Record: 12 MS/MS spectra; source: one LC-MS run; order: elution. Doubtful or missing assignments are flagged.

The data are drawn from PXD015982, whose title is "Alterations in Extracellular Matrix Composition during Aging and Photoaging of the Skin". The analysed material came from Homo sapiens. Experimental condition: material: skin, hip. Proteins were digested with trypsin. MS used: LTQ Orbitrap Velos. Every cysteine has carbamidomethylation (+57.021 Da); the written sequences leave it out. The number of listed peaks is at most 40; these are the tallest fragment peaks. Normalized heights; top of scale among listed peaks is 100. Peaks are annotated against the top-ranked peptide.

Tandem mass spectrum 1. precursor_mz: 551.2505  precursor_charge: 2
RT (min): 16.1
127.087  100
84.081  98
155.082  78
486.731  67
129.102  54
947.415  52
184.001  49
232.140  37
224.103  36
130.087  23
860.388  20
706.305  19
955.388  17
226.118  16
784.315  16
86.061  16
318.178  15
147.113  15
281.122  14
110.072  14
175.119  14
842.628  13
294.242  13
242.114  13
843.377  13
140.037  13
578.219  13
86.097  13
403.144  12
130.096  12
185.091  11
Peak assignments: y1 +K at 147.113 | y3 +GN at 318.178 | y9 at 860.388 | y10 +S at 947.415 | b2 +GP at 155.082 | b3 +S at 242.114 | b11 at 955.388 | y1-H2O at 129.102 | y1-NH3 at 130.087 | b3-H2O at 224.103 | b4-H2O at 281.122 | a2 at 127.087 | int. PS at 185.091 | imm(K-NH3) at 84.081
Peptide call: GPSGPPGPDGNK plus a sodium ion in place of a proton (+21.982 Da), site not determined
Confidence in the match: uncertain

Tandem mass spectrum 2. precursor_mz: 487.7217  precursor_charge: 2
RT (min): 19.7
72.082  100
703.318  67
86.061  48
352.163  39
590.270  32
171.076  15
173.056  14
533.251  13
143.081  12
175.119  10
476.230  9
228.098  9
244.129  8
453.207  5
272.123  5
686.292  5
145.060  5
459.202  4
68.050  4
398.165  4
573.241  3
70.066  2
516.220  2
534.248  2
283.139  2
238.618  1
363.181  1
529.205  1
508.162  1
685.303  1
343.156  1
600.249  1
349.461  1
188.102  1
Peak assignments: y1 +R at 175.119 | y3 +GM at 363.181 | y4 +P[Oxidation] at 476.230 | y5 +G at 533.251 | y6 +G at 590.270 | y7 +P[Oxidation] at 703.318 | y7++ at 352.163 | b2 +DG at 173.056 | b3 +V at 272.123 | y4-NH3 at 459.202 | y5-NH3 at 516.220 | y6-NH3 at 573.241 | y7-NH3 at 686.292 | a2 at 145.060 | a3 at 244.129 | int. P[Oxidation]G-CO at 143.081 | int. P[Oxidation]G at 171.076 | int. P[Oxidation]GG at 228.098 | int. P[Oxidation]GGP[Oxidation]G at 398.165 | int. P[Oxidation]GGP[Oxidation]GM at 529.205 | imm(P) at 70.066 | imm(V) at 72.082
Peptide call: DGVP[Oxidation]GGP[Oxidation]GMR
Confidence in the match: probable
Mods: oxidation on P4 and oxidation on P7
Order not fixed by the main ion series: D1-G2, G8-M9

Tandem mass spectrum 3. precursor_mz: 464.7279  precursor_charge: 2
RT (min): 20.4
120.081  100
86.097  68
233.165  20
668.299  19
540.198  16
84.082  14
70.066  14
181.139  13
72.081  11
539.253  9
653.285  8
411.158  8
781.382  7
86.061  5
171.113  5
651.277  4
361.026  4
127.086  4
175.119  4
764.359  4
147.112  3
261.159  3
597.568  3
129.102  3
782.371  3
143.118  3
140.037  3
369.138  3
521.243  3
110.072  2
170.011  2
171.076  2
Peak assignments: y1 +R[Label:13C(6)] at 181.139 | y4 +NED at 539.253 | y5 +E at 668.299 | y6 +L at 781.382 | b2 +FL at 261.159 | y4-H2O at 521.243 | y5-NH3 at 651.277 | y6-NH3 at 764.359 | a2 at 233.165 | imm(L/I) at 86.097 | imm(F) at 120.081
Peptide call: FLENEDR[Label:13C(6)]
Confidence in the match: secure
Mods: a heavy SILAC label on R7
Order not fixed by the main ion series: N4-D6

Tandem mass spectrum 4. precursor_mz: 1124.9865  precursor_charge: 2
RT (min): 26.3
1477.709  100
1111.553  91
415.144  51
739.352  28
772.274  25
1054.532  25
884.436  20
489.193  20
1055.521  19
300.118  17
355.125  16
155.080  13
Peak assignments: y11 at 1054.532 | y12 +G at 1111.553 | y16 at 1477.709 | y16++ at 739.352 | b8 at 772.274 | int. P[Oxidation]GE at 300.118
Peptide call: GDP[Oxidation]GEDGQPGPDGPP[Oxidation]GPAGTTGQR
Confidence in the match: outside chance

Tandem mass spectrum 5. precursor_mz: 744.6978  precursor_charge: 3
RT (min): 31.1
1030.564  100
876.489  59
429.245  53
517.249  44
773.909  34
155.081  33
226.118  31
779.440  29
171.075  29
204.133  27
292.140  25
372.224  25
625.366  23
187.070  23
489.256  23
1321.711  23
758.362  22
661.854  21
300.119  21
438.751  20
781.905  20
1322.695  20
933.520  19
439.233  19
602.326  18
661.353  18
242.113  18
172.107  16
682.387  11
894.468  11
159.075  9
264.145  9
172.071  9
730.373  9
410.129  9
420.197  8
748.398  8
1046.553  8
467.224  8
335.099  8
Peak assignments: y2 +GK at 204.133 | y4 +PA at 372.224 | y5 +G at 429.245 | y7 +PV at 625.366 | y8 +G at 682.387 | y9 +P at 779.440 | y10 +P at 876.489 | y10++ at 438.751 | y11 +G at 933.520 | y12 +P at 1030.564 | y15 +PGH at 1321.711 | y15++ at 661.353 | y18++ +PGA at 773.909 | y21++ +P[Oxidation]GA at 894.468 | b2 +GE at 187.070 | a2 at 159.075 | int. PG at 155.081 | int. P[Oxidation]G at 171.075 | int. NG at 172.071 | int. GAP at 226.118 | int. P[Oxidation]GA at 242.113 | int. PGH at 292.140 | int. P[Oxidation]GAPGA at 467.224 | int. PGAPGH at 517.249 | y15++ isotope at 661.854
Peptide call: GENGSP[Oxidation]GAPGAPGHPGPPGPVGPAGK
Confidence in the match: outside chance
Also possible: GENGSPGAP[Oxidation]GAPGHPGPPGPVGPAGK, outside chance

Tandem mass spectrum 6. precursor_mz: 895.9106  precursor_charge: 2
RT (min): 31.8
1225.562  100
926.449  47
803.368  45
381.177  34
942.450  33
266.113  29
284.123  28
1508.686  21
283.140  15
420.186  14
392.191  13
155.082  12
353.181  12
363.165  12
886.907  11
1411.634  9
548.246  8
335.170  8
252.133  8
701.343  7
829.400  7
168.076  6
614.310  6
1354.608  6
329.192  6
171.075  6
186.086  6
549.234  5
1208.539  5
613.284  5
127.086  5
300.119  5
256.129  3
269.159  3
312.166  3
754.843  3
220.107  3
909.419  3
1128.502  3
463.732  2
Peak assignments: y3 +GPR at 329.192 | y6 +GPM at 614.310 | y7 +S at 701.343 | y9 +GA at 829.400 | y10 +P at 926.449 | y10++ at 463.732 | y13 +P[Oxidation]GE at 1225.562 | y13++ at 613.284 | y14 +E at 1354.608 | y15 +G at 1411.634 | y16 +P at 1508.686 | y16++ at 754.843 | y17++ +P at 803.368 | b2 +QG at 186.086 | b3 +P at 283.140 | y3-NH3 at 312.166 | y10-NH3 at 909.419 | y13-NH3 at 1208.539 | b2-H2O at 168.076 | b3-NH3 at 266.113 | b4-NH3 at 363.165 | b5-NH3 at 420.186 | b6-H2O at 548.246 | b6-NH3 at 549.234 | p-H2O++ at 886.907 | int. GP-CO at 127.086 | int. GP at 155.082 | int. P[Oxidation]G at 171.075 | int. GPP at 252.133 | int. PGE at 284.123 | int. GEP[Oxidation] at 300.119 | int. PPGE at 381.177
Peptide call: QGPPGEP[Oxidation]GEPGASGPMGPR
Confidence in the match: probable
Mods: oxidation on P7
Order not fixed by the main ion series: Q1-G2, P7-E9, G11-A12, G14-M16, G17-R19

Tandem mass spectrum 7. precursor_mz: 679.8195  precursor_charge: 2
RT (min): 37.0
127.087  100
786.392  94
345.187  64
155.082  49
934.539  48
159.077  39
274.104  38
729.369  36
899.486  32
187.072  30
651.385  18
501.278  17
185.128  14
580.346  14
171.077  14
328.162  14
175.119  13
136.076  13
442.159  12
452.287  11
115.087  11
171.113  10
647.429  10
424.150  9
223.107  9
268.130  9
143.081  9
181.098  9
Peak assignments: y1 +R at 175.119 | y3 +P[Oxidation]G at 345.187 | y5 +GV at 501.278 | y7 +PM at 729.369 | y8 +G at 786.392 | y9 +L at 899.486 | b2 +GE at 187.072 | y3-NH3 at 328.162 | b5-H2O at 442.159 | a2 at 159.077 | int. GP-CO at 127.087 | int. P[Oxidation]G-CO at 143.081 | int. GP at 155.082 | int. P[Oxidation]G at 171.077 | int. LG at 171.113 | int. TGD at 274.104
Peptide call: GETGDLGPMGVP[Oxidation]GR
Confidence in the match: favoured

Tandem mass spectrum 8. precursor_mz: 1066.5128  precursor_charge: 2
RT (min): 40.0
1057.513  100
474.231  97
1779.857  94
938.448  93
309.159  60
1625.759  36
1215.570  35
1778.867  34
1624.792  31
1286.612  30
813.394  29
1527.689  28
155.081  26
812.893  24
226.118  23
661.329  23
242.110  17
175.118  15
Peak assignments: y1 +R at 175.118 | y4 +P[Oxidation]GE at 474.231 | y10 at 1057.513 | y12 +GT at 1215.570 | y13 +A at 1286.612 | y17 at 1624.792 | y17++ at 812.893 | y19 +PG at 1778.867 | y20++ +P at 938.448 | int. GP at 155.081 | int. AGP at 226.118 | int. GPPG at 309.159 | y17++ isotope at 813.394
Peptide call: GAAGPPGPP[Oxidation]GAAGTPGLQGMP[Oxidation]GER
Confidence in the match: outside chance

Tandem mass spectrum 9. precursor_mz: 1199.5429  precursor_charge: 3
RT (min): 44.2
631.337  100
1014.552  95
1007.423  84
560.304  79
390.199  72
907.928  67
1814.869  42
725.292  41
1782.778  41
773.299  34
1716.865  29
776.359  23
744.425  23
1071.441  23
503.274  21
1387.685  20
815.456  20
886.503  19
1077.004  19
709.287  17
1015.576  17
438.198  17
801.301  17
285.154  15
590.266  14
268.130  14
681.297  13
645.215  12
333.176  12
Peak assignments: y3 +GEK at 333.176 | y4 +G at 390.199 | y5 +I at 503.274 | y6 +G at 560.304 | y7 +A at 631.337 | y8 +I at 744.425 | y9 +A at 815.456 | y10 +A at 886.503 | y12 +GA at 1014.552 | y16 at 1387.685 | y20 at 1814.869 | y20++ at 907.928 | y24++ at 1077.004 | b8 at 725.292 | b11 +PGQ at 1007.423 | b20 at 1782.778 | int. P[Oxidation]GP at 268.130 | int. GVGA at 285.154 | int. P[Oxidation]GPP[Oxidation]G at 438.198 | int. P[Oxidation]GHPGQ at 590.266 | int. P[Oxidation]GPCCG at 645.215
Peptide call: GSEGSP[Oxidation]GHPGQP[Oxidation]GPP[Oxidation]GP[Oxidation]PGAP[Oxidation]GPCCGGVGAAAIAGIGGEK
Confidence in the match: outside chance
Also possible: GSEGSP[Oxidation]GHPGQP[Oxidation]GP[Oxidation]PGPP[Oxidation]GAP[Oxidation]GPCCGGVGAAAIAGIGGEK, outside chance

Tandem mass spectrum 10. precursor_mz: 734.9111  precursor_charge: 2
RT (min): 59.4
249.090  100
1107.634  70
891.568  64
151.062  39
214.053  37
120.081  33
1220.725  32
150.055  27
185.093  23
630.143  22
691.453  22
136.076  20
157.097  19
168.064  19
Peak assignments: y6 at 691.453 | y8 +SL at 891.568 | y10 +TD at 1107.634 | y11 +I at 1220.725 | b2 +TM[Oxidation] at 249.090 | b2-CH4SO at 185.093
Peptide call: TM[Oxidation]ITDSLAVVLQR[Label:13C(6)]
Confidence in the match: probable
Mods: oxidation on M2 and a heavy SILAC label on R13
Order not fixed by the main ion series: T1-M2, T4-D5, S6-L7, A8-R13

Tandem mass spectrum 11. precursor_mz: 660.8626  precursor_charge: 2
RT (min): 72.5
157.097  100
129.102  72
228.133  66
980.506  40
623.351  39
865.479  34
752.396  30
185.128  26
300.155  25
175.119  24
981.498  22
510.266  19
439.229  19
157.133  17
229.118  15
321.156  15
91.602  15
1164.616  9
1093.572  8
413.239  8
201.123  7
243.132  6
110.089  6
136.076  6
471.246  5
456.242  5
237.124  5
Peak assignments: y1 +R at 175.119 | y3 +TY at 439.229 | y4 +A at 510.266 | y5 +I at 623.351 | y6 +E at 752.396 | y7 +I at 865.479 | y8 +D at 980.506 | y9 +L at 1093.572 | y10 +A at 1164.616 | b1 +[Carbamyl]-L at 157.097 | b2 +A at 228.133 | b4 +LD at 456.242 | y2-NH3 at 321.156 | a1 at 129.102 | int. AL-CO at 157.133 | int. AL at 185.128 | int. LD-CO at 201.123 | int. LD at 229.118 | int. IE at 243.132 | int. ALD at 300.155 | int. ALDI at 413.239 | int. LDIE at 471.246 | imm(Y) at 136.076
Peptide call: [Carbamyl]-LALDIEIATYR
Confidence in the match: uncertain
Also possible: [Carbamyl]-LALDLEIATYR, uncertain

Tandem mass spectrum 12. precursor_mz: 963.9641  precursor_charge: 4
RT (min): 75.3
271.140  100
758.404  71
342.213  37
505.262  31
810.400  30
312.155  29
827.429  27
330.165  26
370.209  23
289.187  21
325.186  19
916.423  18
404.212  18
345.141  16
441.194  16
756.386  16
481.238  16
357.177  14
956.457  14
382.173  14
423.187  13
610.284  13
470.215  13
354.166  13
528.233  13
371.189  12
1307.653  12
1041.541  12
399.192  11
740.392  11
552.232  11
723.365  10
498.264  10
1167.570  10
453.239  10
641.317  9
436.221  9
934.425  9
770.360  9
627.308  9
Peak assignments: no ion series assigned
Peptide call: no confident match